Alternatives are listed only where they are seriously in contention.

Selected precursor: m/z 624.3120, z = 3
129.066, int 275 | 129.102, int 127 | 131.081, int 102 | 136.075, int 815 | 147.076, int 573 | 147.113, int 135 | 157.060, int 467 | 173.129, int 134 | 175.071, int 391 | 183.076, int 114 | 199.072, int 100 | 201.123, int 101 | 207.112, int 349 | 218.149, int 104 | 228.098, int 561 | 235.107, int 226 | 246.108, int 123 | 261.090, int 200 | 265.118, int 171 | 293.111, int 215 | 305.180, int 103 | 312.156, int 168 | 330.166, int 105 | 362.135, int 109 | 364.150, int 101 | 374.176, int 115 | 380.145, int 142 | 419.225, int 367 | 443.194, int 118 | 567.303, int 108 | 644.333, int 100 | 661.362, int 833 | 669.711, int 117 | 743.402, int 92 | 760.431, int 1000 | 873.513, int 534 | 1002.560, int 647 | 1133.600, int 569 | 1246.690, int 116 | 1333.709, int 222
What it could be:
1) SSAYESLMEIVK[GG]NSAK, 99%
Elemental formula: C79H131N21O29S | Monoisotopic mass: 1869.9142 Da | Error: -0.0 ppm | Matched intensity: 91% | Bonds covered: 13 of 15 | Source protein: Importin subunit beta-1 (Kpnb1, P70168) | Species: Mus musculus | Residues whose order the peaks leave open: Y4-E5
Matched peaks: 760.43 -> y6, 661.36 -> y5, 136.08 -> Y immonium, 1002.56 -> y8, 147.08 -> a2, 1133.60 -> y9, 228.10 -> b3-18, 873.51 -> y7, 157.06 -> b2-18, 175.07 -> b2, 419.23 -> y4, 207.11 -> internal-AY-28, 235.11 -> internal-AY, 1333.71 -> y11, 293.11 -> internal-YE, 261.09 -> internal-ME, 265.12 -> internal-YE-28, 312.16 -> internal-ESL-18, 380.15 -> internal-YES, 147.11 -> y1, 129.10 -> y1-18, 246.11 -> b3, 1246.69 -> y10, 374.18 -> internal-LME, 362.14 -> internal-YES-18, 567.30 -> y9^2+, 330.17 -> internal-ESL, 218.15 -> y2, 305.18 -> y3, 201.12 -> y2-17, 364.15 -> internal-AYE, 644.33 -> y5-17, 743.40 -> y6-17

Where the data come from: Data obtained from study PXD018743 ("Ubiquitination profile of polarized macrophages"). Sample from Mus musculus. Sample details: material: macrophages; treatment: interleukin-4; extract: K-ε-GG ubiquitin remnant peptide enrichment. The proteins underwent trypsin digestion. Precursors were fragmented using HCD; instrument: Q Exactive.